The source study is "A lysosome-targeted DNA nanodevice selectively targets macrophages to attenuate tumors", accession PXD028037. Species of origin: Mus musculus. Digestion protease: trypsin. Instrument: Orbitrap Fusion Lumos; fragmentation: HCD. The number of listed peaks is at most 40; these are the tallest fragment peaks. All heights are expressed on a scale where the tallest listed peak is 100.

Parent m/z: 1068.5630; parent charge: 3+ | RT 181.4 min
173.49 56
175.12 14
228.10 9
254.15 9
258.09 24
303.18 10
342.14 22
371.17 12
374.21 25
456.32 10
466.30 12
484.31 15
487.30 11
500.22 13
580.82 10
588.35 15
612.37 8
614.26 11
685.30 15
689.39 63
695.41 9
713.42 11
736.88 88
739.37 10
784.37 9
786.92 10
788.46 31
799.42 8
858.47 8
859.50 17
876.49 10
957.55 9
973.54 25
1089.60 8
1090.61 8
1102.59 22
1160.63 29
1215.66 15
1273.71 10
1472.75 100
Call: LGTLVQTYVNAINSGTVPC[+57.0215]LENAVTTLAQR
Estimated probability: 99%
PTMs: carbamidomethylation on C19
Error: +0.5 ppm
From protein: Guanylate-binding protein 3 (Gbp3, Q61107)
Protein positions: 286-315
Protein's organism: Mus musculus
Observed mass: 3202.667 Da
Matched peaks:
173.49 56 none
175.12 14 y1
228.10 9 none
254.15 9 b3-H2O
258.09 24 int PC[+57.0215]
303.18 10 y2
342.14 22 none
371.17 12 int PC[+57.0215]L
374.21 25 y3
456.32 10 a5
466.30 12 b5-H2O
484.31 15 b5
487.30 11 y4
500.22 13 int PC[+57.0215]LE
580.82 10 none
588.35 15 y5
612.37 8 b6
614.26 11 int PC[+57.0215]LEN
685.30 15 int PC[+57.0215]LENA
689.39 63 y6
695.41 9 b7-H2O
713.42 11 b7
736.88 88 y13++
739.37 10 none
784.37 9 none
786.92 10 none
788.46 31 y7
799.42 8 none
858.47 8 b8-H2O
859.50 17 y8
876.49 10 b8
957.55 9 b9-H2O
973.54 25 y9
1089.60 8 b10
1090.61 8 b10 13C
1102.59 22 y10
1160.63 29 b11
1215.66 15 y11
1273.71 10 b12
1472.75 100 y13